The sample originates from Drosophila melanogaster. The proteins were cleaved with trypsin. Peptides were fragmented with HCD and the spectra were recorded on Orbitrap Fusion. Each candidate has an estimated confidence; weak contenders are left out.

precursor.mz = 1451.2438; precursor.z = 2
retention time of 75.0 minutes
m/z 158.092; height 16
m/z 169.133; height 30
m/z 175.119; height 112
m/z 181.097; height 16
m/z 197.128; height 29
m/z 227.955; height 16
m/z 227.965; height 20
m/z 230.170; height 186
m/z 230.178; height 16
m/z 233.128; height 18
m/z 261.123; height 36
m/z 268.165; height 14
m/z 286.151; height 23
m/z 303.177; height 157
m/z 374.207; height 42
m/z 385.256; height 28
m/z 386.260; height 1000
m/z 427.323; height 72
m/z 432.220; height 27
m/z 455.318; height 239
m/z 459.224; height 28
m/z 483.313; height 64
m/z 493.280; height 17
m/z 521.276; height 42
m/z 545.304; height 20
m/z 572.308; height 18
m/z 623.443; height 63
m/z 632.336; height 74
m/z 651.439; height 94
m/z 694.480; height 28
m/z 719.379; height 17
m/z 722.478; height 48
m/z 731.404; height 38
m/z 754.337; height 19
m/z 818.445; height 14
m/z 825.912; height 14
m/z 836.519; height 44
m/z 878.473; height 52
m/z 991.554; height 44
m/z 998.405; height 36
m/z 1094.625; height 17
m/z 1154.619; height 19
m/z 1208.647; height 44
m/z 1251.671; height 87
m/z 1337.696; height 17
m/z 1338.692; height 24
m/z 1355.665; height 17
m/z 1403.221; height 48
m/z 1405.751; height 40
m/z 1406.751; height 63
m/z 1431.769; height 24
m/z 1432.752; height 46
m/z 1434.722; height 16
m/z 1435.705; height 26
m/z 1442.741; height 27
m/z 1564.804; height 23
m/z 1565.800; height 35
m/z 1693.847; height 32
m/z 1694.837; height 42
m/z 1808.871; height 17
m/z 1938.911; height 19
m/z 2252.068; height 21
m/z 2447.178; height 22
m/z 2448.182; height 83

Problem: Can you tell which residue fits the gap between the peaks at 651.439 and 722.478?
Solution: Difference 71.039, in line with alanine (A) (residue mass 71.037).

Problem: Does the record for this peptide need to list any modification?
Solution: Yes. To report: a TMT 6/10/11-plex tag on K2.

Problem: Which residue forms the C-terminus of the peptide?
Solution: Arginine (R)

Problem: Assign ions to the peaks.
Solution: 175.119 y(1), 303.177 y(2), 432.220 y(3), 545.304 y(4), 632.336 y(5), 731.404 y(6), 878.473 y(7), 991.554 y(8), 1154.619 y(9), 1251.671 y(10), 1564.804 y(13), 1693.847 y(14), 1808.871 y(15), 2447.178 y(21), 455.318 b(2), 651.439 b(4), 722.478 b(5), 836.519 b(6), 1208.647 b(9), 1337.696 b(10), 825.912 b(13)++, 158.092 y(1)-NH3, 286.151 y(2)-NH3, 1431.769 y(12)-H2O, 1432.752 y(12)-NH3, 1355.665 b(22)-NH3++, 427.323 a(2), 623.443 a(4), 694.480 a(5), 1442.741 precursor-NH3++, 169.133 int(PV-CO), 197.128 int(PV), 233.128 int(PY-CO), 261.123 int(PY), 268.165 int(PVA), 374.207 int(PYL), 459.224 int(PTPY), 521.276 int(PYLF), 572.308 int(PTPYL), 719.379 int(PTPYLF), 230.170 tag ion, 1338.692 b(10) 13C, 1565.800 y(13) 13C, 1694.837 y(14) 13C

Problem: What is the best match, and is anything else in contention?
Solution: PK[+229.1629]PVANQEDEDPTPYLFVSLEQR (99%)

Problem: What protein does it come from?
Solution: Myosin heavy chain, muscle (Mhc, P05661), residues 2 to 24 (not unique: other genes encoding it, 2).

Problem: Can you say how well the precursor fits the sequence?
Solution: The m/z calculates to 1451.2452, so the error is -1.0 ppm.

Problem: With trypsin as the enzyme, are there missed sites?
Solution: Count: 0.